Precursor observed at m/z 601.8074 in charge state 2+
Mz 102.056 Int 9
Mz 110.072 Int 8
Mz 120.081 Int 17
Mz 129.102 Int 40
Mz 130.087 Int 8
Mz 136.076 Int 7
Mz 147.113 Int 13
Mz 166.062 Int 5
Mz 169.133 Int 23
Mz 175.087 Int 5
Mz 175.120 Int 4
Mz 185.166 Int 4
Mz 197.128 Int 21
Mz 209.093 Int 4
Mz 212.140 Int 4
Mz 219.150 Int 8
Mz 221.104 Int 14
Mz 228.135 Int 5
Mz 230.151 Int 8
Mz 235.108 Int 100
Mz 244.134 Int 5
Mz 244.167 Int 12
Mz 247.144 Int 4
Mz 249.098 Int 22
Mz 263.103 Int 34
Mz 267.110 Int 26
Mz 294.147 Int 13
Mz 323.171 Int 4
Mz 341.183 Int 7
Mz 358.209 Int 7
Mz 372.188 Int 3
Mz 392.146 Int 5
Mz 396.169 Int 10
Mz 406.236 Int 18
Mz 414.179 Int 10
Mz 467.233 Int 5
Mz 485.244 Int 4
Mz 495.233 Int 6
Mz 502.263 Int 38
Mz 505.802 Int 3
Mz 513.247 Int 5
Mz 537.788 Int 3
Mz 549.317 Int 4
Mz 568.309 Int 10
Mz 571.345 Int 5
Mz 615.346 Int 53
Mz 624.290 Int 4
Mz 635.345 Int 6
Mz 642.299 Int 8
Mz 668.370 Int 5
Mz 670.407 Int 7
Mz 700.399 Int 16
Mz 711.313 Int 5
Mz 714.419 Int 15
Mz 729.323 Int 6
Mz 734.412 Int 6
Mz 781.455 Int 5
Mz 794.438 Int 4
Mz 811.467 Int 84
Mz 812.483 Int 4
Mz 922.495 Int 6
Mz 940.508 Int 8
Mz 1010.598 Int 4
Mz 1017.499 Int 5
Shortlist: {"DFEPVIGSNPK": "very strong"}
PTMs: none
Molecular formula: C54H83N13O18
Theoretical neutral mass: 1201.5979 Da
Precursor mass error: +1.9 ppm
Share of listed intensity explained: 65%
Backbone bonds with an ion: 8 of 10
Residues whose order the peaks leave open: D1-F2, G7-S8
Peak labels: 102.056 (immonium E); 120.081 (immonium F); 129.102 (y1-H2O); 130.087 (y1-NH3); 147.113 (y1); 169.133 (internal-PV-CO); 197.128 (internal-PV); 235.108 (a2); 244.167 (y2); 263.103 (b2); 341.183 (y3-NH3); 358.209 (y3); 372.188 (internal-IGSN); 392.146 (b3); 406.236 (y8^2+); 502.263 (y5); 568.309 (internal-PVIGSN); 615.346 (y6); 714.419 (y7); 794.438 (y8-NH3); 811.467 (y8); 922.495 (y9-H2O); 940.508 (y9)
Apparently also in the isolation window: EHFVESPDKVDLIM(ox)K (3+, m/z 601.64): 267.110 (b2); 294.147 (y2); 414.179 (b3); 513.247 (b4); 635.345 (y5); 729.323 (b6); 734.412 (y6)

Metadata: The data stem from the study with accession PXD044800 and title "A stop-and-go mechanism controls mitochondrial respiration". Sample from Saccharomyces cerevisiae. Conditions of this sample: material: mitochondria. Digestion was done with trypsin. MS/MS acquired on Orbitrap Exploris 480.